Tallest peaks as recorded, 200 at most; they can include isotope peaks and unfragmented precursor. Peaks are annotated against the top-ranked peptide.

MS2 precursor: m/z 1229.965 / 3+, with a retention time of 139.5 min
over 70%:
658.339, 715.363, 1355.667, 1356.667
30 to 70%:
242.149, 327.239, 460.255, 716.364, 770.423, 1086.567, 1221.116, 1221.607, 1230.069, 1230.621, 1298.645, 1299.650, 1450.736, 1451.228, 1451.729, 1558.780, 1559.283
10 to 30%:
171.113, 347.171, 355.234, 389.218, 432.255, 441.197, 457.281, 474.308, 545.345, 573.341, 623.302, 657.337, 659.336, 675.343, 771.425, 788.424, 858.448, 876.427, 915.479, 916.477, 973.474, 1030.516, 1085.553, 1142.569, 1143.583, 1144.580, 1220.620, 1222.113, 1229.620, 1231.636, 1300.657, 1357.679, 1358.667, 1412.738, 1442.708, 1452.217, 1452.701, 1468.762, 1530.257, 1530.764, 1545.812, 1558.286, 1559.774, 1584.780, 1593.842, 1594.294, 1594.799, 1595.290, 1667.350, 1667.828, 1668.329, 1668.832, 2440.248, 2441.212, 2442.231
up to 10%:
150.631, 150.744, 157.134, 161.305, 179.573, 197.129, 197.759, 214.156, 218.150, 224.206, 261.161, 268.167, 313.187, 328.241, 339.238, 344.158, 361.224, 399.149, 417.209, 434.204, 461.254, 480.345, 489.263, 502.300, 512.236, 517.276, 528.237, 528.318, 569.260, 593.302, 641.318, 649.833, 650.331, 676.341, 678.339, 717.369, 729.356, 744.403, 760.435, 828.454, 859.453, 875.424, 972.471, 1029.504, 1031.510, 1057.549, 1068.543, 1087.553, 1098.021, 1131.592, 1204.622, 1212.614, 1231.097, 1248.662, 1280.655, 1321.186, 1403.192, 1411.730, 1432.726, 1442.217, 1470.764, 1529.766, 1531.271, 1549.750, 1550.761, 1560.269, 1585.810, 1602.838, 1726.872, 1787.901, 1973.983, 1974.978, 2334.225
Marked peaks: 218.150 -> y2, 489.263 -> y4, 715.363 -> y6, 828.454 -> y7, 915.479 -> y8, 1030.516 -> y9, 1143.583 -> y10, 1355.667 -> y12, 678.339 -> y12^2+, 1468.762 -> y13, 2440.248 -> y21, 1220.620 -> y21^2+, 1450.736 -> y25^2+, 1529.766 -> y27^2+, 1558.286 -> y28^2+, 1667.350 -> y30^2+, 1787.901 -> y33^2+, 171.113 -> b2, 242.149 -> b3, 355.234 -> b4, 502.300 -> b5, 573.341 -> b6, 788.424 -> b9, 1248.662 -> b13, 1442.217 -> y25-NH3^2+, 1549.750 -> y28-NH3^2+, 1584.780 -> y29-H2O^2+, 770.423 -> b9-H2O, 1131.592 -> b12-H2O, 1321.186 -> b25-NH3^2+, 1726.872 -> b32-H2O^2+, 214.156 -> a3, 327.239 -> a4, 474.308 -> a5, 545.345 -> a6, 760.435 -> a9, 197.129 -> int VP, 261.161 -> int IF, 339.238 -> int PLK, 389.218 -> int GAIF, 399.149 -> int PED[Carbamidomethyl], 441.197 -> int PDLD, 512.236 -> int IPED[Carbamidomethyl], 569.260 -> int PED[Carbamidomethyl]VA, 641.318 -> int PDLDSI, 328.241 -> a4 isotope, 716.364 -> y6 isotope, 717.369 -> y6 2nd isotope, 771.425 -> b9-H2O isotope, 916.477 -> y8 isotope, 1031.510 -> y9 isotope, 1144.580 -> y10 isotope, 1221.116 -> y21^2+ isotope, 1356.667 -> y12 isotope, 1357.679 -> y12 2nd isotope, 1442.708 -> y25-NH3^2+ isotope, 1451.228 -> y25^2+ isotope, 1451.729 -> y25^2+ 2nd isotope, 1530.257 -> y27^2+ isotope, 1530.764 -> y27^2+ 2nd isotope, 1531.271 -> y27^2+ 3rd isotope, 1558.780 -> y28^2+ isotope, 1559.283 -> y28^2+ 2nd isotope, 1559.774 -> y28^2+ 3rd isotope
Candidate: IGAIFAGGTPYTVPLKEENNFLPDLDSIPED[Carbamidomethyl]VAK
How sure: 0.55
Close rivals: IGAIFAGGTPYTVPLKEENNFLPD[Carbamidomethyl]LDSIPEDVAK (0.05); something else (0.40)
Localization is not certain.
Neutral mass: 3686.873 Da

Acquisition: The sample was sourced from Aquifex aeolicus. Experimental condition: strain: VF5; material: cells; medium: SME mineral medium with H2/CO2 and thiosulfate; time: late exponential phase; extract: soluble fraction. The proteins underwent trypsin digestion. Tandem mass spectra were obtained on Q Exactive by means of HCD fragmentation.